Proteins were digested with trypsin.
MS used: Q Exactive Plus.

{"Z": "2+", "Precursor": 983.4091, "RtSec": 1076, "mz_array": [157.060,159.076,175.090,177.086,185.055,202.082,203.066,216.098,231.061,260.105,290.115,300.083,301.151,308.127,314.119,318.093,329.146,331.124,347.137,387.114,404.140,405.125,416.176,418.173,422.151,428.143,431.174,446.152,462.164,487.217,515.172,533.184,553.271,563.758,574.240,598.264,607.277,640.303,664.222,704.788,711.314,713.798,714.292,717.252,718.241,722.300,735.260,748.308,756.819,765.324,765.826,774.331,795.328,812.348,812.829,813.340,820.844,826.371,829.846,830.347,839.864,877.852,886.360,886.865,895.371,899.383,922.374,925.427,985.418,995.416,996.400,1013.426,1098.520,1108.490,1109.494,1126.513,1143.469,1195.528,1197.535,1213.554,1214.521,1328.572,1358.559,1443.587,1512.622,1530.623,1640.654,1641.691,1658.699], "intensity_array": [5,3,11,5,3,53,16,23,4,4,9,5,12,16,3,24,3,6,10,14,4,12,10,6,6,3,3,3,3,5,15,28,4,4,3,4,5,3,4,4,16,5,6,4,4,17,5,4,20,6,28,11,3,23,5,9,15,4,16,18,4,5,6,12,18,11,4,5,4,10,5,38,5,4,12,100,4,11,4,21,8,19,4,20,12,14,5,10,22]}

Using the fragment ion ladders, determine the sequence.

Precursor record: m/z 983.4091 | charge 2+ | neutral mass 1964.804 Da.

From the N-terminus, the b series, with one proton (1.007) as its origin:
b2 202.082: +201.075 = possibly N + S
b3 301.151: +99.069 = V
b4 416.176: +115.025 = D
b5 487.217: +71.041 = A
b6 574.240: +87.023 = S
b7 711.314: +137.074 = H
b8 812.348: +101.034 = T
b9 899.383: +87.035 = S
b10 1013.426: +114.043 = N
b11 1126.513: +113.087 = L/I
b12 1213.554: +87.041 = S
b13 1328.572: +115.018 = D
b14 1443.587: +115.015 = D
b15 1530.623: +87.036 = S
b16 1658.699: +128.076 = Q
Between the last b ion and the whole peptide (MH+ - H2O): 289.10 = a stretch that the mass alone does not identify

Sequence with mass gaps: [gap 201.075]VDASHTSNLSDDSQ[gap 289.10]. L stands for leucine or isoleucine, which have the same mass.

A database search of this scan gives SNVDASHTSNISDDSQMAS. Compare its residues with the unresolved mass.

The gap of 201.075 is SN, calculated 201.075.
The gap of 289.10 is MAS, calculated 289.110.
The peptide's calculated mass is 1964.802 Da.

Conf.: 0.99
Fragment assignments: 159.076 (y2-H2O); 177.086 (y2); 185.055 (b2-NH3); 202.082 (b2); 203.066 (internal-SD); 216.098 (internal-SQ); 231.061 (internal-DD); 260.105 (internal-QM); 290.115 (y3-H2O); 300.083 (internal-SDD-H2O); 301.151 (b3); 308.127 (y3); 318.093 (internal-SDD); 329.146 (internal-NVD); 331.124 (internal-DSQ); 347.137 (internal-SQM); 405.125 (internal-SDDS); 416.176 (b4); 418.173 (y4-H2O); 431.174 (internal-ISDD); 446.152 (internal-DDSQ); 462.164 (internal-DSQM); 487.217 (b5); 563.758 (b11^2); 574.240 (b6); 598.264 (b12-H2O^2); 607.277 (b12^2); 711.314 (b7); 713.798 (b14-NH3^2); 722.300 (b14^2); 735.260 (y7-H2O); 756.819 (b15-H2O^2); 765.826 (b15^2); 795.328 (b8-NH3); 812.348 (b8); 820.844 (b16-H2O^2); 829.846 (b16^2); 830.347 (b16^2 M+1); 886.360 (b17-H2O^2); 886.865 (b17-NH3^2); 895.371 (b17^2); 899.383 (b9); 922.374 (b18-NH3^2); 995.416 (b10-H2O); 996.400 (b10-NH3); 1013.426 (b10); 1098.520 (a11); 1108.490 (b11-H2O); 1109.494 (b11-NH3); 1126.513 (b11); 1195.528 (b12-H2O); 1213.554 (b12); 1328.572 (b13); 1443.587 (b14); 1512.622 (b15-H2O); 1530.623 (b15); 1640.654 (b16-H2O); 1641.691 (b16-NH3); 1658.699 (b16)